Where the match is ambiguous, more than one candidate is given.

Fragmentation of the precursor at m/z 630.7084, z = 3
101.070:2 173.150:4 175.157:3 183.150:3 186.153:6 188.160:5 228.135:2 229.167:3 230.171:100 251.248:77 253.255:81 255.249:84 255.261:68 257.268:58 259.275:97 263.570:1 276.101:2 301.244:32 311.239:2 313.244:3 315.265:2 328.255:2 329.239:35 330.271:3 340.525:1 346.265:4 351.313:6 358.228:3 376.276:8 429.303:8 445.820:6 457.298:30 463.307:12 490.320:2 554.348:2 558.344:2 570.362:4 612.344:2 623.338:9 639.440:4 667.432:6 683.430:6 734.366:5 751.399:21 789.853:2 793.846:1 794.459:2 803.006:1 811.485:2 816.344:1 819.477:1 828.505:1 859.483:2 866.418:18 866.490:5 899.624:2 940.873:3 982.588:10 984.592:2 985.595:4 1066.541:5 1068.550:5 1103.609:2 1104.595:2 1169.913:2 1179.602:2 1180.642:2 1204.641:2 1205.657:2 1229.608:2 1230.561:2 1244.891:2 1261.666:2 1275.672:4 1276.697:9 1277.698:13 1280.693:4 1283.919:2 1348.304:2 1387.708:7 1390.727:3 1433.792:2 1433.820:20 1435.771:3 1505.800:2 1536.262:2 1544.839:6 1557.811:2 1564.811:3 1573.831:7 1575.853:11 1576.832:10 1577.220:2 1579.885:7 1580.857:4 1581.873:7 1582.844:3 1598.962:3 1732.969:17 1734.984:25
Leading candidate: (+229.16)-VQPIK(+229.16)DQC(+57.02)SK(+229.16), 99%
Modifications: a TMT 6/10/11-plex tag on the N-terminus, a TMT 6/10/11-plex tag on K5, carbamidomethylation on C8 and a TMT 6/10/11-plex tag on K10
Formula: C74[13C]12H147N18[15N]3O23S
Calculated mass: 1889.1013 Da
Error: +1.1 ppm
Intensity explained: 31%
Cleavages seen: 9 of 9
Protein: Vitellogenin (MGAL_10B083961, A0A8B6F3S5)
Protein positions: 2440-2449
Organism: Mytilus galloprovincialis
Precursor neutral mass: 1889.103 Da
Cleavage: one end was not made by the enzyme
Order not fixed by the main ion series: none
Peak assignments: 376.276 (y1), 463.307 (y2), 623.338 (y3), 751.399 (y4), 866.418 (y5), 612.344 (y6 2+), 1433.820 (y8), 329.239 (b1), 457.298 (b2), 554.348 (b3), 667.432 (b4), 570.362 (b6 2+), 734.366 (y4-NH3), 1205.657 (y6-H2O), 1544.839 (y9-NH3), 301.244 (a1), 429.303 (a2), 639.440 (a4), 683.430 (PIK(+229.16)D internal), 811.485 (PIK(+229.16)DQ internal), 101.070 (immonium Q), 230.171 (whole tag)

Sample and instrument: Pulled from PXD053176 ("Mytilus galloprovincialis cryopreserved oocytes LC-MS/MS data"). In terms of species, the sample is from Mytilus galloprovincialis. Experimental condition: material: oocytes; multiplexed conditions: seawater control, DMSO 1.5 M, ethylene glycol 1.5 M, each cryoprotectant with flash freezing or monitored slow freezing; fraction: 6. Peptides were generated by digestion with trypsin. Analysis was carried out on LTQ Orbitrap Elite.